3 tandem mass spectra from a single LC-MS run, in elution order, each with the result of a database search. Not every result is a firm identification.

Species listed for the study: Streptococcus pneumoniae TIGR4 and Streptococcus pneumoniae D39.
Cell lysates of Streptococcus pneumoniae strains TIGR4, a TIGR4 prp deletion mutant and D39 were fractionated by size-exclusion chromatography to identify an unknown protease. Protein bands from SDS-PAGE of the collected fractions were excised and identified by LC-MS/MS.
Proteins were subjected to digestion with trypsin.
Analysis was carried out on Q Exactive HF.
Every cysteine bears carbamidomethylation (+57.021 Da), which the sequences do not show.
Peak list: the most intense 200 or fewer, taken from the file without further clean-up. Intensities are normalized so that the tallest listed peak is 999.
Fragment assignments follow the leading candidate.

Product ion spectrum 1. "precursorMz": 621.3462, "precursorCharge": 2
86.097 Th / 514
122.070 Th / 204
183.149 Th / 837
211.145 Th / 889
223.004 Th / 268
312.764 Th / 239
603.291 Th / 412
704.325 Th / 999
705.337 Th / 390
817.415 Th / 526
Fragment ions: Imm-L/I (86.097), internal-PL-CO (183.149), internal-PL (211.145), y6 (603.291), y7 (704.325), y8 (817.415)
Assignment: ITPLLTGGGQER
Confidence: 90%
Formula: C53H92N16O18

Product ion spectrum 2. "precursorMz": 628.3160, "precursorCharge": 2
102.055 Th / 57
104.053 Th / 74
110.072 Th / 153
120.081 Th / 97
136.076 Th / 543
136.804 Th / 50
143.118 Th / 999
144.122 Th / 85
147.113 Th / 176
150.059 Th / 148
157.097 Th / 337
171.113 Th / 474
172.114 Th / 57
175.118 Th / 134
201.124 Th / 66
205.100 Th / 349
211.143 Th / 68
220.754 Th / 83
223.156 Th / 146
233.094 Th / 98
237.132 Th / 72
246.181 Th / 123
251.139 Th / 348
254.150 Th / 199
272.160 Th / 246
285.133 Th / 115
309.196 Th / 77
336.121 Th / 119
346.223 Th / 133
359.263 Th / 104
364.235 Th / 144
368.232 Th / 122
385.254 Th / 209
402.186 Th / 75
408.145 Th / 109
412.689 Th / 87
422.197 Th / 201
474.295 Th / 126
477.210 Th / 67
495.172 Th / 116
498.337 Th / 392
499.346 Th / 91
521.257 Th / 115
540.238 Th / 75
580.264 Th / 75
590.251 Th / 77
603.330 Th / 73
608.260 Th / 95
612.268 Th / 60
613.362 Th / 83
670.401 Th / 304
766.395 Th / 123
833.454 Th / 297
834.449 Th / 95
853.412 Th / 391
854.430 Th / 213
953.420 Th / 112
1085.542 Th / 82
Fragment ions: Imm-E (102.055), Imm-M (104.053), Imm-Y (136.076), a2 (143.118), a2 isotope (144.122), y1 (147.113), b2 (171.113), y2 (246.181), b3-H2O (254.150), b3 (272.160), y3 (359.263), y4 (474.295), internal-SYED (495.172), y5 (603.330), y6 (766.395)
Assignment: AVTMSYEDLVK
Confidence: 99%
Formula: C55H90N12O19S
Likely interfering peptide: FHHVSTDEVYGDLPLR (3+), giving y1 (175.118), b2 (285.133), y3 (385.254), y4 (498.337), y5 (613.362), y7 (833.454)

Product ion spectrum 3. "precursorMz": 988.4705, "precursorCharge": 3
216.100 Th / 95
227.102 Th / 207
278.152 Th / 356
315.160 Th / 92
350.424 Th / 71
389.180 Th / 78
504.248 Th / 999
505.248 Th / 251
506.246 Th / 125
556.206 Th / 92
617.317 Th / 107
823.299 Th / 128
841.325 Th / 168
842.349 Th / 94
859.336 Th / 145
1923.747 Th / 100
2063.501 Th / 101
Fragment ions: internal-QS (216.100), internal-PE (227.102), y2 (278.152), y3-H2O (389.180), y4 (504.248), y4 isotope (505.248), b5 (556.206), b8-H2O (841.325), b16-H2O++ (842.349), b8 (859.336)
Assignment: SDEHSTTTPSTQSQVDFATNVLIPEMK
Confidence: 60%
Lower-ranked matches: anything else [40%]